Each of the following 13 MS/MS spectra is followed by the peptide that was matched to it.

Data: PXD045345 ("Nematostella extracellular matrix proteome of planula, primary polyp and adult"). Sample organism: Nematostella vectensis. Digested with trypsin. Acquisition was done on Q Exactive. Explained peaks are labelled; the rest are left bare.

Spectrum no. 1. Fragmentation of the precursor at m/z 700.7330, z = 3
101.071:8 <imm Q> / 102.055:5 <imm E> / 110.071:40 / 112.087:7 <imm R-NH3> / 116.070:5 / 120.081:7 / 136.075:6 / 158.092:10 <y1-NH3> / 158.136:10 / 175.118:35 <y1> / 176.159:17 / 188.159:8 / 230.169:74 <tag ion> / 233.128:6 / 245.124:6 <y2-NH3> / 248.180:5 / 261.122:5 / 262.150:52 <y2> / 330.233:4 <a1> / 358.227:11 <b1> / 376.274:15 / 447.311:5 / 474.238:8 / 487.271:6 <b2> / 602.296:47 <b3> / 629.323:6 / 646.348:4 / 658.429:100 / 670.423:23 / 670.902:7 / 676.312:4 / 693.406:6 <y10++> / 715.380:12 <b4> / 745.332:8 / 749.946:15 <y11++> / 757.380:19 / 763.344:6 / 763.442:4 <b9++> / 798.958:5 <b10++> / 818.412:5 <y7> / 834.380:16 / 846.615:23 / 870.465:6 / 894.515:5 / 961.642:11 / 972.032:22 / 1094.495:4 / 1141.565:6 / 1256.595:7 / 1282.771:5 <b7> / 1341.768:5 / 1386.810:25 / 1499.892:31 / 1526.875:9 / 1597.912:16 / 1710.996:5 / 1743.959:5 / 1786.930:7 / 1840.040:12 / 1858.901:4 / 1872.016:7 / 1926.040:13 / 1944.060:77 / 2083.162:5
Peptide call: (+229.16)-QEDIPLK(+229.16)GWAIESR, 0.99
Error: -0.4 ppm
Matched intensity: 33%
Taxon: Nematostella vectensis

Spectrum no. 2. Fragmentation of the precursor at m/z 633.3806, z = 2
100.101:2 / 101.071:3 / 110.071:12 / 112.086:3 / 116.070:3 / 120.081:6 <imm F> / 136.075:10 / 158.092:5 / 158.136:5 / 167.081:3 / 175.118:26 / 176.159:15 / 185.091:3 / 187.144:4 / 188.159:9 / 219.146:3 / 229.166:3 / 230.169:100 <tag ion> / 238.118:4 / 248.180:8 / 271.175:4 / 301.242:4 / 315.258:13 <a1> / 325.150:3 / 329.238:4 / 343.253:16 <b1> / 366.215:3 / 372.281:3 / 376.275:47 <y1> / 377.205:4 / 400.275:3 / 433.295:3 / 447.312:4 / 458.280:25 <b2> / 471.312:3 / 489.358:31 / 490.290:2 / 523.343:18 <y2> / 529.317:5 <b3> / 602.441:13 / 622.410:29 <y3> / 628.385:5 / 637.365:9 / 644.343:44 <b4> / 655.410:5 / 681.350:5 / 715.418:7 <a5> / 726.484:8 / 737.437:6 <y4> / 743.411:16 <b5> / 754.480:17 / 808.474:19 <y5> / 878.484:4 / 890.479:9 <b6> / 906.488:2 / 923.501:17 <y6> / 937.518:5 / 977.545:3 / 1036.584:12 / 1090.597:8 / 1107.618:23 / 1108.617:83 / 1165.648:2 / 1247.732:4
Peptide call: (+229.16)-IDADVFK(+229.16), 0.99
Error: +2.7 ppm
Matched intensity: 49%
Taxon: Nematostella vectensis

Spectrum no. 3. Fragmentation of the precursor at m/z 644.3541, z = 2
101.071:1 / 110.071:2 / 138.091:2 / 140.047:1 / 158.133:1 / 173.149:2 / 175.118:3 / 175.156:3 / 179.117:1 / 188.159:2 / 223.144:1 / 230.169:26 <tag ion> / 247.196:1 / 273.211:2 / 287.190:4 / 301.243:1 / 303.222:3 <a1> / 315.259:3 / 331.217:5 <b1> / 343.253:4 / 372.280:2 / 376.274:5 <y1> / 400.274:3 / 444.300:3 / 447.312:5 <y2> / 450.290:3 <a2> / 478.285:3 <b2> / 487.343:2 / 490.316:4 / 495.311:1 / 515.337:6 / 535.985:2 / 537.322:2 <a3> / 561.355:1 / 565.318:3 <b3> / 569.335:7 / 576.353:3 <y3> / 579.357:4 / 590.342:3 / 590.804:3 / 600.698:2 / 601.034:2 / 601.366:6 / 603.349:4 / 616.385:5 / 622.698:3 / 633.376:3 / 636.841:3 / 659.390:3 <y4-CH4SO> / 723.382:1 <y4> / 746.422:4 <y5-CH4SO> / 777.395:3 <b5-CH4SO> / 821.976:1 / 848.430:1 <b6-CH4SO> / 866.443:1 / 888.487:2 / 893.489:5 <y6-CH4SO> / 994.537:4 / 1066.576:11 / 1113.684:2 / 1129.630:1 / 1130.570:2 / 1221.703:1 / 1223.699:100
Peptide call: (+229.16)-TFSM(+15.99)EAK(+229.16), 0.90
Error: -0.8 ppm
Matched intensity: 25%
Taxon: Nematostella vectensis

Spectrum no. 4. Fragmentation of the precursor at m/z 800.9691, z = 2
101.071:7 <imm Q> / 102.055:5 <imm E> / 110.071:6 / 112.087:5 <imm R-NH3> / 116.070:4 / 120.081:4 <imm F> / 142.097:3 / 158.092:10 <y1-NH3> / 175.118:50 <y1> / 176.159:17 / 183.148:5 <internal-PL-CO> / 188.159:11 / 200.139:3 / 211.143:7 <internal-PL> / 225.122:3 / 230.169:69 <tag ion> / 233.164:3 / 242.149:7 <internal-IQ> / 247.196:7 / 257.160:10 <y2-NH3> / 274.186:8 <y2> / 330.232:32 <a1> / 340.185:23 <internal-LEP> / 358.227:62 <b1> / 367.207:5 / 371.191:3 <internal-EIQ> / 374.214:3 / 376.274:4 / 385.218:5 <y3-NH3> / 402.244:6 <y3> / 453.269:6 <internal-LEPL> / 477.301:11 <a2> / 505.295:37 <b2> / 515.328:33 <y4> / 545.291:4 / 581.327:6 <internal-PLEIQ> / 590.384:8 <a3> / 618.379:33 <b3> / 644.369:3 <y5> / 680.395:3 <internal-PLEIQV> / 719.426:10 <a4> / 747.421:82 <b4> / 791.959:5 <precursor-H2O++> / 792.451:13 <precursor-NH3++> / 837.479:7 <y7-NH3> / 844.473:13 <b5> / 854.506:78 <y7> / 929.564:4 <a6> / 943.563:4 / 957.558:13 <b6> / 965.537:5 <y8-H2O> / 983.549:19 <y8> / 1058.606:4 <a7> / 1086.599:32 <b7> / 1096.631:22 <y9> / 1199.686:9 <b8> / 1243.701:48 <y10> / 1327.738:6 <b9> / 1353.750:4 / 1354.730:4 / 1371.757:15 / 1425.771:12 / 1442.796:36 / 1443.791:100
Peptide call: (+229.16)-QFLEPLEIQVR, 0.99
Error: +3.1 ppm
Matched intensity: 77%
Taxon: Nematostella vectensis

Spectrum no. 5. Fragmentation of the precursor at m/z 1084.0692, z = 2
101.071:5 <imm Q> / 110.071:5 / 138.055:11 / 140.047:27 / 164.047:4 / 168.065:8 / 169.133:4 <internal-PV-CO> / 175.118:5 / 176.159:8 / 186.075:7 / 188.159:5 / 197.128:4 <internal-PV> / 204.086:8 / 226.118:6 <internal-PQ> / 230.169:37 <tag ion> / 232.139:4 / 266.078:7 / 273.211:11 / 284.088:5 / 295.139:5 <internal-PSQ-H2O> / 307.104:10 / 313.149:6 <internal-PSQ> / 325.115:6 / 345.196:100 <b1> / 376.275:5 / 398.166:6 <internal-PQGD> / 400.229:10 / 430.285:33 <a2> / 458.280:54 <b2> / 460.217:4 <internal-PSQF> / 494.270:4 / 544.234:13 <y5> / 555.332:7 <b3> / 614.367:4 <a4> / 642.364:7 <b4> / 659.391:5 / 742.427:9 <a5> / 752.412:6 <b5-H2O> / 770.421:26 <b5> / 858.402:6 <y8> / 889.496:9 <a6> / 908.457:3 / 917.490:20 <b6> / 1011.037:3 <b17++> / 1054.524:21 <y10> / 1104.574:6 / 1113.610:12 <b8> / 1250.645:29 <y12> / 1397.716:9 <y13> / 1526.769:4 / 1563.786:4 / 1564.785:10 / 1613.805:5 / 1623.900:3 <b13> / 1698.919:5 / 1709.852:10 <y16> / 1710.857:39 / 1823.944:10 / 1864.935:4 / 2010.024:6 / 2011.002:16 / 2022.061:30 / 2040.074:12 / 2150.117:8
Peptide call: (+229.16)-DLPSQFPVPVASRPQGDQ, 0.99
Error: -1.6 ppm
Matched intensity: 59%
Taxon: Nematostella vectensis

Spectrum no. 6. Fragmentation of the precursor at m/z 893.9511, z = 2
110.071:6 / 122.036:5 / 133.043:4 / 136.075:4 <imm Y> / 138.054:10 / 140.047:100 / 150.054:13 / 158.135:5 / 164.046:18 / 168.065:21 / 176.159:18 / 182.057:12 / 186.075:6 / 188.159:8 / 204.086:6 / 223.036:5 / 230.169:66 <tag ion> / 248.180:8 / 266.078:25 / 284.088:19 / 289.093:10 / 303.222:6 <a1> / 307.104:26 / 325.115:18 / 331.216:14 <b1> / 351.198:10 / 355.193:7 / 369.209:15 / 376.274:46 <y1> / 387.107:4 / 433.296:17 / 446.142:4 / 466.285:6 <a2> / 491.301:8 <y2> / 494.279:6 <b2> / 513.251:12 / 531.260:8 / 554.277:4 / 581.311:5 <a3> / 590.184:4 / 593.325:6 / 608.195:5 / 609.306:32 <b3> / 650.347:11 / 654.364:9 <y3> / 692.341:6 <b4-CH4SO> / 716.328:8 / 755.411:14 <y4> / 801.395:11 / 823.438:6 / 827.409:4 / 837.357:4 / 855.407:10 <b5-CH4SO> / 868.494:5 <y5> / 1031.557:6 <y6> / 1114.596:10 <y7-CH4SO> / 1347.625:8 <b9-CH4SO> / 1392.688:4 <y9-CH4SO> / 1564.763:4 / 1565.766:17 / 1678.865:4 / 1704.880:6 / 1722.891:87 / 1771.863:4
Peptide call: (+229.16)-TYDM(+15.99)YITYDK(+229.16), 0.99
Error: -1.4 ppm
Matched intensity: 31%
Taxon: Nematostella vectensis

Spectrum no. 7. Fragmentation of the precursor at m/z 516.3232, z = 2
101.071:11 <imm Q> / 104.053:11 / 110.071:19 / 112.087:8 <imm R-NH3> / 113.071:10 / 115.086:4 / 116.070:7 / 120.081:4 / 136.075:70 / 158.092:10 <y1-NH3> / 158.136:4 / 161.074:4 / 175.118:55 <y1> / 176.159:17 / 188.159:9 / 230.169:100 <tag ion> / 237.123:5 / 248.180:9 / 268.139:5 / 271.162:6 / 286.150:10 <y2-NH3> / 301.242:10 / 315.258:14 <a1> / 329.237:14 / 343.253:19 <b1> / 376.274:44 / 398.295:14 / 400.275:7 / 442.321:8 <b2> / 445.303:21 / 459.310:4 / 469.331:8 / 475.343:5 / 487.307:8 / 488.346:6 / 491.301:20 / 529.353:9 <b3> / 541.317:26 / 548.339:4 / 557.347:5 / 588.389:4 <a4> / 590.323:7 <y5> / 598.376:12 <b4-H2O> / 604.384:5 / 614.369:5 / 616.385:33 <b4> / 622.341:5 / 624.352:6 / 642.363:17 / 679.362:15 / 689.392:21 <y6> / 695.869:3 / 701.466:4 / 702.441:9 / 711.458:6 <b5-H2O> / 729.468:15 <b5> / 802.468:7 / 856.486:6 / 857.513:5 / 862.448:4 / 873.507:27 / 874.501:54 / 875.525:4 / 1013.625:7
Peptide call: (+229.16)-IVSSLQR, 0.99
Error: -1.9 ppm
Matched intensity: 38%
Taxon: Nematostella vectensis

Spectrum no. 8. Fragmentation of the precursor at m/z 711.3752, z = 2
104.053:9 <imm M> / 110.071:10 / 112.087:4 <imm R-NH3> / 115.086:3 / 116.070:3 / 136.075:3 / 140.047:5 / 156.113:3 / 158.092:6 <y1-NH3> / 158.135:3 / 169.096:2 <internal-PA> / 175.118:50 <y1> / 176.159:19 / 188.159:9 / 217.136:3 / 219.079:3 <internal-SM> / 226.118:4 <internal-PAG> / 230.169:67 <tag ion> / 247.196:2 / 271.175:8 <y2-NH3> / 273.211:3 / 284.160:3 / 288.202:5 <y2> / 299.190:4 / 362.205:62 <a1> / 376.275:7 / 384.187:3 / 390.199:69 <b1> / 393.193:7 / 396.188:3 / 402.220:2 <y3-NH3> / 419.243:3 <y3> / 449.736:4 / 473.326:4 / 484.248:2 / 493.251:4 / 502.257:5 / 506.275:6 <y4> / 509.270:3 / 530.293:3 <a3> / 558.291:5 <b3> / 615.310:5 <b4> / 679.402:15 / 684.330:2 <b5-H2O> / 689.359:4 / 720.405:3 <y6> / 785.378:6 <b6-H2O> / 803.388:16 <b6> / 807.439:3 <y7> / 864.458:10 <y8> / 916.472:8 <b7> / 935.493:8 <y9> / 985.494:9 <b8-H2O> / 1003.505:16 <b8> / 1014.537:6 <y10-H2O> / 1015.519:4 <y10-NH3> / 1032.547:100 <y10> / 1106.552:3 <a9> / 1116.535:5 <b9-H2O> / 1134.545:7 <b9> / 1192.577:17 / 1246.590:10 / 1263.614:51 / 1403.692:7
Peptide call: (+229.16)-C(+57.02)PAGSTLSMIR, 0.99
Error: -0.8 ppm
Matched intensity: 71%
Taxon: Nematostella vectensis

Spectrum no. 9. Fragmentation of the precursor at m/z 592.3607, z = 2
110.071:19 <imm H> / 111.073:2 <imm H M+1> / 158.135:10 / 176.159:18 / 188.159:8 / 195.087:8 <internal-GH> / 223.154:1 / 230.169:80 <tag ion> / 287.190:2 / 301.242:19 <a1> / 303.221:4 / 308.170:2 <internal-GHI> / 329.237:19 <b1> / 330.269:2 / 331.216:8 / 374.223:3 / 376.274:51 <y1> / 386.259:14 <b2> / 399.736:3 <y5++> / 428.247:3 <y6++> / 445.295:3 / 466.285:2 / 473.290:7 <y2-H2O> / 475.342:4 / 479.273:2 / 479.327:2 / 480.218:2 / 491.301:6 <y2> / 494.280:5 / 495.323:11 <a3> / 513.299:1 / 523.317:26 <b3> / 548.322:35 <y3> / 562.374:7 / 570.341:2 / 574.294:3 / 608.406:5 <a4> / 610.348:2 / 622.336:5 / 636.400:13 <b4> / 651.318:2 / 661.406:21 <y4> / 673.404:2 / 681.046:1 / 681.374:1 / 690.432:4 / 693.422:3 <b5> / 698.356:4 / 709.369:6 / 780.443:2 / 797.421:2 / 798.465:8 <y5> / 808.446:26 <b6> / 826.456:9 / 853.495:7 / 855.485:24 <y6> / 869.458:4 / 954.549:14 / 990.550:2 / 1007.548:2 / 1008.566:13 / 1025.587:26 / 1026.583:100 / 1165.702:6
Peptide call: (+229.16)-VGHIGDK(+229.16), 0.90
Error: -4.9 ppm
Matched intensity: 57%
Taxon: Nematostella vectensis

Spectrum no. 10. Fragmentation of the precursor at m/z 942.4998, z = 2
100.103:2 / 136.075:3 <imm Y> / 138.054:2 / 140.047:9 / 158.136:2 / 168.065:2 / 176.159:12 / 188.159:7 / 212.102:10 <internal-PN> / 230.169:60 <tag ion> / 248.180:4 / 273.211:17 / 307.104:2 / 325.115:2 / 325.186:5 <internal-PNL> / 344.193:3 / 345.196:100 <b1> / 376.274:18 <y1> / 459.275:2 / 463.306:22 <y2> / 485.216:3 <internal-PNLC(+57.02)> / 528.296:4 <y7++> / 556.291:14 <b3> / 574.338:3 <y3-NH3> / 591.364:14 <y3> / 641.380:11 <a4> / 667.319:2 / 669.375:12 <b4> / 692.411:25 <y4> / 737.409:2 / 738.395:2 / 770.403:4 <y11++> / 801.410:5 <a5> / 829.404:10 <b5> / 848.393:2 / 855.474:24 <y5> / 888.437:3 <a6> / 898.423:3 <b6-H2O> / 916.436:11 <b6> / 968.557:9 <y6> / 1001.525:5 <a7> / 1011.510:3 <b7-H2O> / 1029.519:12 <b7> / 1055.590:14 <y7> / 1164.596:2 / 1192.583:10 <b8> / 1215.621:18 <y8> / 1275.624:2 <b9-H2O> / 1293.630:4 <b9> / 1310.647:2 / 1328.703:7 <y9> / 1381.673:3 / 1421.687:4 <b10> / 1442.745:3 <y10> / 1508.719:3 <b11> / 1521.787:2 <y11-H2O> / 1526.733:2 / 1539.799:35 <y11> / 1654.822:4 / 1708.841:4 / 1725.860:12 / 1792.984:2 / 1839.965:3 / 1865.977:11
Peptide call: (+229.16)-DPNLC(+57.02)SLYTQSK(+229.16), 0.99
Error: -0.7 ppm
Matched intensity: 80%
Taxon: Nematostella vectensis

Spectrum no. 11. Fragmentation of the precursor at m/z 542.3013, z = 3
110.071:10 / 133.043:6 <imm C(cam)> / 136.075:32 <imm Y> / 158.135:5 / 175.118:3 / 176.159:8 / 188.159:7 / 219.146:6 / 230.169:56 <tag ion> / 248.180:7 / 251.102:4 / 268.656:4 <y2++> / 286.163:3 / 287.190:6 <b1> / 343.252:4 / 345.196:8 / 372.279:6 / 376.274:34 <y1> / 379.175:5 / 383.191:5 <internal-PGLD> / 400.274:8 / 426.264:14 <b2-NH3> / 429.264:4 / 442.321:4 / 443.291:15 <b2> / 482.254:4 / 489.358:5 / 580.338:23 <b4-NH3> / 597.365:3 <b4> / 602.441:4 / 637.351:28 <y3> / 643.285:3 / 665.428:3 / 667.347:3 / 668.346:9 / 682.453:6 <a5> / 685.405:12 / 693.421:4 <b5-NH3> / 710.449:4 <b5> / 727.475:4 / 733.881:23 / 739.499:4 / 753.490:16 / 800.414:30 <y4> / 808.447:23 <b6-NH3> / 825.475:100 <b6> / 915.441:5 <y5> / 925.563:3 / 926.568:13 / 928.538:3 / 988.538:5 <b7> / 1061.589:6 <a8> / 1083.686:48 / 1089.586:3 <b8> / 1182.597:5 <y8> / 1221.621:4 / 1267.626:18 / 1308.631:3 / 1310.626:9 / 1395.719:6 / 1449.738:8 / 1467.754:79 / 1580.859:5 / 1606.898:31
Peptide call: (+229.16)-GRPGLDYTC(+57.02)K(+229.16), 0.99
Error: +0.7 ppm
Matched intensity: 50%
Taxon: Nematostella vectensis

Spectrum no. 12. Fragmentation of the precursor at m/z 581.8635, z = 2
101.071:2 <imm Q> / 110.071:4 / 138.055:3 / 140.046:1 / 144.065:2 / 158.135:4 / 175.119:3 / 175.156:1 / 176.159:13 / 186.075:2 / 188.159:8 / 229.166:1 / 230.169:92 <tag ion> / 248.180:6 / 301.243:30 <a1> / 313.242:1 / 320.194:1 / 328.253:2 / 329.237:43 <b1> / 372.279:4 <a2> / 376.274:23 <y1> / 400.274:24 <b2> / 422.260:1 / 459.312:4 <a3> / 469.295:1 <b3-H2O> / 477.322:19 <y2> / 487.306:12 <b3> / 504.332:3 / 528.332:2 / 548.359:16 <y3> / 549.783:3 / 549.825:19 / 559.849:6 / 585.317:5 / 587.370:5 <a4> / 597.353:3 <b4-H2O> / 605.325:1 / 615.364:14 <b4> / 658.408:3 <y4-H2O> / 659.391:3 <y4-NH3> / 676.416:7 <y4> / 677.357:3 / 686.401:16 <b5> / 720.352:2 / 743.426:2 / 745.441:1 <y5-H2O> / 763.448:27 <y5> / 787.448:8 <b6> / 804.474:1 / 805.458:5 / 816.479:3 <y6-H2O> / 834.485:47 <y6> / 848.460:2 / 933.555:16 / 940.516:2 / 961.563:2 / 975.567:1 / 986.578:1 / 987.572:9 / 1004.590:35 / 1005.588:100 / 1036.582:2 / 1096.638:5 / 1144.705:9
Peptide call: (+229.16)-VASQATK(+229.16), 0.99
Error: +0.1 ppm
Matched intensity: 58%
Taxon: Nematostella vectensis

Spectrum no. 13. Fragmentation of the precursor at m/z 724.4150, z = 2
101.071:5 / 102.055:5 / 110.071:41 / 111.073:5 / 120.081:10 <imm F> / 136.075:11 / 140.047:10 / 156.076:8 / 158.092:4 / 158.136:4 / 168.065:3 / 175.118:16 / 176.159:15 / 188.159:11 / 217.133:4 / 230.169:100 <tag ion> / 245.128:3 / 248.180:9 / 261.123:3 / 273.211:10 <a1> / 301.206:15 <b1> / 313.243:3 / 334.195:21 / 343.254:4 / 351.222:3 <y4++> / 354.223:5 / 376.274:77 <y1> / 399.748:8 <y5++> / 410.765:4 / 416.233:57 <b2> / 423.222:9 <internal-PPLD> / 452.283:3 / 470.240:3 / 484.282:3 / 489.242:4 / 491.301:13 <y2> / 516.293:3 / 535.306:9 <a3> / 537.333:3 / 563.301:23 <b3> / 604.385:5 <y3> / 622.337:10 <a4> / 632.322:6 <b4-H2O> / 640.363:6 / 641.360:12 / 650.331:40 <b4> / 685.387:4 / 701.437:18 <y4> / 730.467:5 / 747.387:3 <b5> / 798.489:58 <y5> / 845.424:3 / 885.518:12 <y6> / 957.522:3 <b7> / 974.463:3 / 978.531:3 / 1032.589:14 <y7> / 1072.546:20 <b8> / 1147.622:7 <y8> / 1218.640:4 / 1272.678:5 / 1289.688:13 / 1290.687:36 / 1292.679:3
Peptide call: (+229.16)-ADFSPPLDK(+229.16), 0.99
Error: +2.1 ppm
Matched intensity: 63%
Taxon: Nematostella vectensis